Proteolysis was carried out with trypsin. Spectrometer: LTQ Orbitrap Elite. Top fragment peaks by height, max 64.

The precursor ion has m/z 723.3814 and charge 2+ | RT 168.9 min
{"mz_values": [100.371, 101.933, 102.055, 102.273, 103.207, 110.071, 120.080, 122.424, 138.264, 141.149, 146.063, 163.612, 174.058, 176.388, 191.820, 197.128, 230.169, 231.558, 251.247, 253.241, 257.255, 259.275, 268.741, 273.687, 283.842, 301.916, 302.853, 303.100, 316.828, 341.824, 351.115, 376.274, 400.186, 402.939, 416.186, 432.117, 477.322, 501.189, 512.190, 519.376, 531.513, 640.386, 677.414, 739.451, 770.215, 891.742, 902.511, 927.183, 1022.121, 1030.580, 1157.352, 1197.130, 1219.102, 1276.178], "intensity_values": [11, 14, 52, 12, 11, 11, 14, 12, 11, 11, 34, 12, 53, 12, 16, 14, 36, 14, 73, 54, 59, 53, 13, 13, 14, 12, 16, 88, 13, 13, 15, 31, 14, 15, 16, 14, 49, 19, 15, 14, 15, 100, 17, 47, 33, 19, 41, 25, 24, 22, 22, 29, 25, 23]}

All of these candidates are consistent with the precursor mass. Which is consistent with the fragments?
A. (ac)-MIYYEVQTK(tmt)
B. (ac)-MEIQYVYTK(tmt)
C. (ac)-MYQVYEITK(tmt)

Final answer: B, (ac)-MEIQYVYTK(tmt).

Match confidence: 99%
Ion assignments: 102.055 (immonium E), 146.063 (a1), 174.058 (b1), 230.169 (tag ion), 303.100 (b2), 376.274 (y1), 416.186 (b3), 477.322 (y2), 640.386 (y3), 739.451 (y4), 902.511 (y5), 1030.580 (y6)